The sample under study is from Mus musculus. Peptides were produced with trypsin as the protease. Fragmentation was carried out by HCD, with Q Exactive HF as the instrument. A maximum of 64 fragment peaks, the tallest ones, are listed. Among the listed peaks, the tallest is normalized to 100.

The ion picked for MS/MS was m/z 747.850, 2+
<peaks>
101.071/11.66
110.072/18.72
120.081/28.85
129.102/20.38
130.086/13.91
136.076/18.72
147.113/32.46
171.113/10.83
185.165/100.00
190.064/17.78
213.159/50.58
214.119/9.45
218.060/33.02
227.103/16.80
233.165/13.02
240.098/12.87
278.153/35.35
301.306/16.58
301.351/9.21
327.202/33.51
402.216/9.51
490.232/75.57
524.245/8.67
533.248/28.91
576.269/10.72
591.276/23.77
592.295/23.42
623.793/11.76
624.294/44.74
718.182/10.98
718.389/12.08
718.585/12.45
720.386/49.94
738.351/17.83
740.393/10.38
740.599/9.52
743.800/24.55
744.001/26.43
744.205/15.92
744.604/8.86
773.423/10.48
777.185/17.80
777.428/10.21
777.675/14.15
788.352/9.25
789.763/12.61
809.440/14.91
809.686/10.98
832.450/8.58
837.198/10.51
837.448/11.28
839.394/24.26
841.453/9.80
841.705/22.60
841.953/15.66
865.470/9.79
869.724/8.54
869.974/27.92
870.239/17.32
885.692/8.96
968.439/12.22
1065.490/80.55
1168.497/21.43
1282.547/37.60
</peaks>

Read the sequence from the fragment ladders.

Precursor neutral mass is 1493.685 Da (m/z 747.850, charge state 2+).

The y series goes from the C-terminus, and its starting value is water plus a proton (19.018):
y1 147.113: +128.095 = K
y2 278.153: +131.040 = M
y4 490.232: +212.079 = possibly D + P
y5 591.276: +101.044 = T
y6 738.351: +147.075 = F
y7 839.394: +101.043 = T
y8 968.439: +129.045 = E
y9 1065.490: +97.051 = P
y10 1168.497: +103.007 = C
y11 1282.547: +114.050 = N
Spacing between the final y ion and MH+: 212.15 = possibly L/I + V

Here is the b series, read from the N-terminus and starting from a proton (1.007):
b2 213.159: +212.152 = possibly L/I + V
b3 327.202: +114.043 = N

These singly charged ions give only part of the sequence: <212.152>NCPETFT<212.079>MK.

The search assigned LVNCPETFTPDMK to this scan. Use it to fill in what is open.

212.152 Da is LV, whose residues add up to 212.152.
212.079 Da is PD, whose residues add up to 212.080.
The peptide's calculated mass is 1493.689 Da.

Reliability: 99%
Assigned peaks: a2 (185.165), y9 (1065.490), y4 (490.232), b2 (213.159), y11 (1282.547), y2 (278.153), b3 (327.202), internal NC (218.060), y1 (147.113), y9++ (533.248), imm(F) (120.081), y7 (839.394), y5 (591.276), y10 (1168.497), y1-H2O (129.102), y6 (738.351), internal NC-CO (190.064), internal PE (227.103), y1-NH3 (130.086), y8 (968.439), internal PETFT (576.269), internal VN (214.119), y9-H2O++ (524.245)